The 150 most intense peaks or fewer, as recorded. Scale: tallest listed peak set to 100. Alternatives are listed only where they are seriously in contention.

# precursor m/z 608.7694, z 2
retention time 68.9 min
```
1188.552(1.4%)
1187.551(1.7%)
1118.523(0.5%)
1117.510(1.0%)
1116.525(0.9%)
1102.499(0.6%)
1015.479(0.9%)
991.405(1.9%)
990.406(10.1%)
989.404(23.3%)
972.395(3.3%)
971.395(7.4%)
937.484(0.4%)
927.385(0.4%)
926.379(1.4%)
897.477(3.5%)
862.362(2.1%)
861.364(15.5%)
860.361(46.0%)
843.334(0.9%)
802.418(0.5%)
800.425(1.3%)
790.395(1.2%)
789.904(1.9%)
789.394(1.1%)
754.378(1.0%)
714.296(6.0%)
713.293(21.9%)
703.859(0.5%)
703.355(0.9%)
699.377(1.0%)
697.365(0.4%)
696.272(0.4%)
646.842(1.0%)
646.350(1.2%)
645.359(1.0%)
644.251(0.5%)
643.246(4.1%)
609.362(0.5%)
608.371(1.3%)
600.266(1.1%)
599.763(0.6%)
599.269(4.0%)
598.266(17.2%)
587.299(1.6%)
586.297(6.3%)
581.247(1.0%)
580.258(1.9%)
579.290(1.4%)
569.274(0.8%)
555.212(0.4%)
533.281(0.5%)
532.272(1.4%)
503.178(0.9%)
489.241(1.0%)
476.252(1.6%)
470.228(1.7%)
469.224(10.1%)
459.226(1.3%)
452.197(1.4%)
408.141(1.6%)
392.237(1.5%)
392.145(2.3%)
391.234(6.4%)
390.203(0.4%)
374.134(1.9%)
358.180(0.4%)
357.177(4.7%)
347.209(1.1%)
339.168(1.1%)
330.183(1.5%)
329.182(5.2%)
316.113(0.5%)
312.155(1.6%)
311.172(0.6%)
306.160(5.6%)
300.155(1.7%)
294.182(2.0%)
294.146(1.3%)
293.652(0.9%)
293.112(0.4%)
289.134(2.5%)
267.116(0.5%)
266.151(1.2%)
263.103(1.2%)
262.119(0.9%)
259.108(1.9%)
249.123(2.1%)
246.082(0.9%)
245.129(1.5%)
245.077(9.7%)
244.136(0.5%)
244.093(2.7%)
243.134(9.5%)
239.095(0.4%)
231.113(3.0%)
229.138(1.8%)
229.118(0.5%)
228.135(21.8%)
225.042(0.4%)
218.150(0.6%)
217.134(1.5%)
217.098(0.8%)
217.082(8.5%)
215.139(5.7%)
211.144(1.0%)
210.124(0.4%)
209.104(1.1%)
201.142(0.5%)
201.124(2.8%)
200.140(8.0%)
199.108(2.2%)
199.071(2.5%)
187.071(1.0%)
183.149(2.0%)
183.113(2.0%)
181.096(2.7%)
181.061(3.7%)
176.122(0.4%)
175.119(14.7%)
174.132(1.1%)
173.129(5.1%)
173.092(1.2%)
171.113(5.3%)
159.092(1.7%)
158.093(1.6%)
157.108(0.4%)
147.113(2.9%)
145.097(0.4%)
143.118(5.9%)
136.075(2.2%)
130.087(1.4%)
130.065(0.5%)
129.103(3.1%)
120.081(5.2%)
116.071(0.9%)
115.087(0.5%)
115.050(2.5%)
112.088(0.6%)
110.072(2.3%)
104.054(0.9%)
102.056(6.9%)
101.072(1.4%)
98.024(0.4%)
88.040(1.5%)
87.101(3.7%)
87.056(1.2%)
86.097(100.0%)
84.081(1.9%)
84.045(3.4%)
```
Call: GGLEFDEYMR (99%)
Modified residues: none; Theoretical neutral mass: 1215.5230 Da; Intensity explained: 77%; Bonds covered: 9 of 9; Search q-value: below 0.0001; Source protein: ATPase (Pden_4498, A1BAL8); Taxon: Paracoccus denitrificans; Order not shown by the fragments: none
What each peak is:
84.045: imm. E-H2O
86.097: imm. L/I
87.056: a2
87.101: imm. L/I isotope
88.040: imm. D
102.056: imm. E
104.054: imm. M
112.088: imm. R-NH3
115.050: b2
120.081: imm. F
136.075: imm. Y
143.118: GL-CO internal
157.108: y1-H2O
158.093: y1-NH3
171.113: GL internal
175.119: y1
176.122: y1 isotope
200.140: a3
201.142: a3 isotope
210.124: b3-H2O
215.139: LE-CO internal
217.082: DE-CO internal
228.135: b3
229.138: b3 isotope
243.134: LE internal
244.136: LE internal isotope
245.077: DE internal
246.082: DE internal isotope
263.103: FD internal
289.134: y2-NH3
293.112: EY internal
300.155: GLE internal
306.160: y2
329.182: a4
330.183: a4 isotope
339.168: b4-H2O
357.177: b4
358.180: b4 isotope
374.134: EFD-H2O internal
390.203: LEF internal
392.145: EFD internal
408.141: DEY internal
452.197: y3-NH3
469.224: y3
470.228: y3 isotope
555.212: FDEY internal
580.258: y9++
598.266: y4
599.269: y4 isotope
696.272: y5-NH3
713.293: y5
714.296: y5 isotope
843.334: y6-NH3
860.361: y6
861.364: y6 isotope
862.362: y6 2nd isotope
971.395: y7-H2O
972.395: y7-H2O isotope
989.404: y7
990.406: y7 isotope
991.405: y7 2nd isotope

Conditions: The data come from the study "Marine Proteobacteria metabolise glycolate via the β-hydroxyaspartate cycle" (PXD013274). This one is from Paracoccus denitrificans PD1222. The proteins had been digested by trypsin. The experiment used Q Exactive as its mass spectrometer.